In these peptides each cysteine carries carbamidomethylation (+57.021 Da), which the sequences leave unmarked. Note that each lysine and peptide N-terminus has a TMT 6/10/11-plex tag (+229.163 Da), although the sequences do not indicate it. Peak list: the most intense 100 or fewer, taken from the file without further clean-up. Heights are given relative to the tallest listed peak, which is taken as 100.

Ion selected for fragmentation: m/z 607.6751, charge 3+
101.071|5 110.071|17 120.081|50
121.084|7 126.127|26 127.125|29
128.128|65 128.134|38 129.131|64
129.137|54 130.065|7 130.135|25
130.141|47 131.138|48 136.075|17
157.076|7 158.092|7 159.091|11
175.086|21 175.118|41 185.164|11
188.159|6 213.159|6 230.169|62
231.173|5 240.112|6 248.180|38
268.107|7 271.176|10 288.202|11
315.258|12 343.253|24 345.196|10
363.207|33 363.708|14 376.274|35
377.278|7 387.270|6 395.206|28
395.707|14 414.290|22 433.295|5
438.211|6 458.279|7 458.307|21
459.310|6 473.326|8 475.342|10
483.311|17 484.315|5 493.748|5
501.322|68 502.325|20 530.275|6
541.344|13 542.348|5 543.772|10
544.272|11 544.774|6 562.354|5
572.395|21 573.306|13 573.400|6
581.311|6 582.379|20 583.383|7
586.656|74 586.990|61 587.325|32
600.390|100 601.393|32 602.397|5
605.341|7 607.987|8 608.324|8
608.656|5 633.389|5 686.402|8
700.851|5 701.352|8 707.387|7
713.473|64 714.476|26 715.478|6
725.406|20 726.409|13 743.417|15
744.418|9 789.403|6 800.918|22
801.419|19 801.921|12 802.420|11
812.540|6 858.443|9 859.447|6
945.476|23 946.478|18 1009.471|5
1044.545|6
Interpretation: LASVLVSDW[+15.9949]M[+15.9949]AVIR
Confidence: 0.90
Elemental formula: C79[13C]4H138N19[15N]O23S
Calculated monoisotopic mass: 1820.0069 Da
Protein's organism: Mus musculus
Measured neutral mass: 1820.003 Da
Stretches of unproven order: S7-W9
Assigned peaks: {"126.127": "tag reporter", "127.125": "tag reporter", "128.128": "tag reporter", "128.134": "tag reporter", "129.131": "tag reporter", "129.137": "tag reporter", "130.135": "tag reporter", "130.141": "tag reporter", "131.138": "tag reporter", "158.092": "y1-NH3", "159.091": "immonium W", "175.118": "y1", "230.169": "tag ion", "231.173": "tag ion isotope", "271.176": "y2-NH3", "288.202": "y2", "315.258": "a1", "343.253": "b1", "387.270": "y3", "414.290": "b2", "458.307": "y4", "459.310": "y4 isotope", "473.326": "a3", "483.311": "b3-H2O", "484.315": "b3-H2O isotope", "501.322": "b3", "502.325": "b3 isotope", "541.344": "y5-CH4SO", "542.348": "y5-CH4SO isotope", "572.395": "a4", "573.400": "a4 isotope", "582.379": "b4-H2O", "583.383": "b4-H2O isotope", "600.390": "b4", "601.393": "b4 isotope", "602.397": "b4 2nd isotope", "605.341": "y5", "713.473": "b5", "714.476": "b5 isotope", "715.478": "b5 2nd isotope", "743.417": "y6-CH4SO", "744.418": "y6-CH4SO isotope", "812.540": "b6", "858.443": "y7-CH4SO", "859.447": "y7-CH4SO isotope", "945.476": "y8-CH4SO", "946.478": "y8-CH4SO isotope", "1009.471": "y8", "1044.545": "y9-CH4SO"}

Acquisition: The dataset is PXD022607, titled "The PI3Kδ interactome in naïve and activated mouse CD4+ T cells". Organism(s): Mus musculus. Sample conditions: material: CD4+ T cell blasts; extract: streptavidin affinity purification; mixed: p110δ-AviTag vs control pull-down, unstimulated vs TCR-stimulated. Peptides were produced with trypsin as the protease. Note that the data were acquired on Q Exactive Plus with HCD fragmentation.